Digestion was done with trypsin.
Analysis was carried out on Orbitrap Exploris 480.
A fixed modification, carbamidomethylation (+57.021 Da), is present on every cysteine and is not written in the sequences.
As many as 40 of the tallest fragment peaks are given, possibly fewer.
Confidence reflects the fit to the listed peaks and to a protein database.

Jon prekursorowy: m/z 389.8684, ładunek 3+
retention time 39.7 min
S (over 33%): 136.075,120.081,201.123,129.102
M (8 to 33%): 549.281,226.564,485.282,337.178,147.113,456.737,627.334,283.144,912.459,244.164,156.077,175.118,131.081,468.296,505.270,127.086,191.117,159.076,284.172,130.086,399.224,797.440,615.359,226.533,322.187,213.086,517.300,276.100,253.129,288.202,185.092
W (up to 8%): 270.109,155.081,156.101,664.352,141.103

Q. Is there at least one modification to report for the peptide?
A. No modifications to list.

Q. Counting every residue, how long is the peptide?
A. 11 residues long.

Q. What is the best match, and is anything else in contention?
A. TGPDGIARFPH 99%

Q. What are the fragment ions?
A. 120.08: immonium F; 131.08: a2; 156.08: y1; 159.08: b2; 253.13: y2; 270.11: internal GPD; 337.18: y9^3; 399.22: y7^2; 456.74: y8^2; 627.33: y5; 797.44: y7; 912.46: y8